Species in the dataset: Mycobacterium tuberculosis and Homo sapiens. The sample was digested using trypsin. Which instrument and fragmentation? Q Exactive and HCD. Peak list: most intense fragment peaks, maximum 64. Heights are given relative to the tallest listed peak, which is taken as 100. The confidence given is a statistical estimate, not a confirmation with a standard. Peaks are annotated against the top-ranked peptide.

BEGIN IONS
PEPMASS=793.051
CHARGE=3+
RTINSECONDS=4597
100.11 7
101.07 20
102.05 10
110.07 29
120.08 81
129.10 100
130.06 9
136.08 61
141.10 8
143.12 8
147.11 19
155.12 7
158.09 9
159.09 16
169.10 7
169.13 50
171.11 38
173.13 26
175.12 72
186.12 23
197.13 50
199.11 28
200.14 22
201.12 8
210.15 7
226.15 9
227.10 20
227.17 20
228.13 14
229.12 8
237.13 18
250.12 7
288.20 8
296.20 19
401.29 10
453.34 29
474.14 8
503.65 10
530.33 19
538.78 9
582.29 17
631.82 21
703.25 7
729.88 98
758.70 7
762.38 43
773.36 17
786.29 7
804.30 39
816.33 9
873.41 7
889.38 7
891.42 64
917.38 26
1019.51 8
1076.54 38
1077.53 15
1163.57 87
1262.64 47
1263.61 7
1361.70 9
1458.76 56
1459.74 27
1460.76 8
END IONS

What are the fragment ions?
mz,ion
102.05,E immonium
158.09,y1-NH3
169.13,int PV-CO
171.11,a2
173.13,int TV-CO
175.12,y1
186.12,int GK
197.13,int PV
199.11,b2
200.14,int NI-CO
201.12,int TV
227.17,int II
228.13,int NI
288.20,y2
296.20,int PVV
401.29,y3
530.33,y4
538.78,y9(2+)
582.29,y10(2+)
631.82,y11(2+)
729.88,y13(2+)
762.38,y6
873.41,y7-H2O
891.42,y7
1019.51,y8
1076.54,y9
1163.57,y10
1262.64,y11
1361.70,y12
1458.76,y13

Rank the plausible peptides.
TPCTVSCNIPVVSGKECEEIIR [very strong, 99%]

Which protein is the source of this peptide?
Fibrinogen beta chain (FGB, P02675, Homo sapiens), residues 225 to 246.

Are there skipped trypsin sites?
n = 1; after K15.